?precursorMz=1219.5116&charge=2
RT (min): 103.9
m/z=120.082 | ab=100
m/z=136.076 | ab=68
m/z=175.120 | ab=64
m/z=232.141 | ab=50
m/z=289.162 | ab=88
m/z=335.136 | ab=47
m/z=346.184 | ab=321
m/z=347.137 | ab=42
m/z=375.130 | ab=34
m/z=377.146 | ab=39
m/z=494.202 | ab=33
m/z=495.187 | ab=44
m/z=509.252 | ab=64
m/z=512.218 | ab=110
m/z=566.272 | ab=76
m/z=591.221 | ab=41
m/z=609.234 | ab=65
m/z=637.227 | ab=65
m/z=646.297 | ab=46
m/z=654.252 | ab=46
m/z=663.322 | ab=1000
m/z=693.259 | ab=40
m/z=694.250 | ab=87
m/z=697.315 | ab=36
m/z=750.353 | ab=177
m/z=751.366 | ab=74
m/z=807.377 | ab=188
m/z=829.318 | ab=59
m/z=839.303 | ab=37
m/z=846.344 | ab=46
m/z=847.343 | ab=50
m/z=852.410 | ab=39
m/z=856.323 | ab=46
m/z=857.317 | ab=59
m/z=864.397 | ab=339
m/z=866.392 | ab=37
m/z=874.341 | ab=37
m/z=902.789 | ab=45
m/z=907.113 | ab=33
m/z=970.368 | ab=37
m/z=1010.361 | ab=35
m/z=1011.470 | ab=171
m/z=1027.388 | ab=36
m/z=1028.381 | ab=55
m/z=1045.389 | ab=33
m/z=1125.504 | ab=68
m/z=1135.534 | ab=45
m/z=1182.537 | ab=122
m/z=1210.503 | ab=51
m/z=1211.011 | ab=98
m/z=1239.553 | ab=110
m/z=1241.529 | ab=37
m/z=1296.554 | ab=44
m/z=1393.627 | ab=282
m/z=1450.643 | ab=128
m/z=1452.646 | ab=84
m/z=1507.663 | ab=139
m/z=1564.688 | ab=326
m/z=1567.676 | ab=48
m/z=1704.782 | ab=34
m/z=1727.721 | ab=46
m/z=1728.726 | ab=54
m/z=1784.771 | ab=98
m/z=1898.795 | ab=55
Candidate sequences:
- FGDGYNGYGGGPGGGNFGGSPGYGGGR: near certain
Molecular formula: C106H140N32O36 | Monoisotopic mass: 2437.0108 Da | Error: -0.9 ppm | Intensity explained: 82% | Bonds covered: 22 of 26 | Protein match: Heterogeneous nuclear ribonucleoproteins A2/B1 (HNRNPA2B1, P22626) | Protein positions: 240-266 | Taxon: Homo sapiens | Order taken from the database: F1-G4, G7-Y8
Ions assigned: 120.082 Imm-F | 136.076 Imm-Y | 175.120 y1 | 232.141 y2 | 289.162 y3 | 335.136 int(GYN) | 346.184 y4 | 377.146 b4 | 509.252 y5 | 566.272 y6 | 637.227 b6-NH3 | 646.297 y7-NH3 | 654.252 b6 | 663.322 y7 | 693.259 b7-H2O | 694.250 b7-NH3 | 697.315 y16++ | 750.353 y8 | 807.377 y9 | 846.344 a8 | 847.343 a8 isotope | 856.323 b8-H2O | 857.317 b8-NH3 | 864.397 y10 | 874.341 b8 | 970.368 b10-H2O | 1011.470 y11 | 1027.388 b11-H2O | 1028.381 b11-NH3 | 1045.389 b11 | 1125.504 y12 | 1182.537 y13 | 1210.503 p-H2O++ | 1211.011 p-NH3++ | 1239.553 y14 | 1296.554 y15 | 1393.627 y16 | 1450.643 y17 | 1507.663 y18 | 1564.688 y19 | 1784.771 y21 | 1898.795 y22

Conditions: Species of origin: Homo sapiens. Recorded for this sample: material: cultured cells; method: SILAC triplex (light, medium, heavy), Q Exactive HCD DDA; mixed cell types: embryonic stem cells, embryonic stem cell-derived MSC, bone marrow-derived MSC; extract: chromatin-bound protein fraction; fraction: 4. Spectra were acquired by HCD fragmentation.